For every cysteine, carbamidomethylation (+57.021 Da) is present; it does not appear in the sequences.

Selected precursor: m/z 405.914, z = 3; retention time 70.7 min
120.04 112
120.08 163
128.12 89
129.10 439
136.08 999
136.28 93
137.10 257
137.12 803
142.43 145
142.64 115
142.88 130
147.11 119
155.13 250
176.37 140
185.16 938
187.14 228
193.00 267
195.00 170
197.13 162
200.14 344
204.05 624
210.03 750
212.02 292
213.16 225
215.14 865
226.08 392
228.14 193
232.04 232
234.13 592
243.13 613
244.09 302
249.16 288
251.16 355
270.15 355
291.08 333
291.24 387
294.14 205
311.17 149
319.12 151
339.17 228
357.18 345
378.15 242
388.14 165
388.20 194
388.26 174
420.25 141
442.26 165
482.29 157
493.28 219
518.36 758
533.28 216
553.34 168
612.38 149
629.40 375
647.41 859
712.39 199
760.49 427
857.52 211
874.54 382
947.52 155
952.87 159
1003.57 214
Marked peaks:
- y1-H2O, 137.12
- y1, 155.13
- a2, 185.16
- b2, 213.16
- y2, 291.24
- internal LEN-H2O, 339.17
- internal LEN, 357.18
- y3-NH3, 388.26
- y8-H2O^2, 493.28
- y4, 518.36
- y5-H2O, 629.40
- y5, 647.41
- y6, 760.49
- y7-NH3, 857.52
- y7, 874.54
- y8, 1003.57
Possible identities:
* VLENIELNK[Label:13C(6)15N(2)]K[Label:13C(6)15N(2)] (prob. 99%)
Intensity explained: 35%; Species: Homo sapiens; Precursor neutral mass: 1214.720 Da; Residues the ladder does not order: V1-L2, L7-N8

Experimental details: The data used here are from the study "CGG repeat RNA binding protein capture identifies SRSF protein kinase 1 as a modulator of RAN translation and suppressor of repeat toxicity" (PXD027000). Derived from Homo sapiens. Sample conditions: strain: HEK293T; material: cells; extract: FLAG pull-down of PP7-tagged RNA. Digestion was done with trypsin. MS/MS on Orbitrap Fusion, fragmentation by HCD.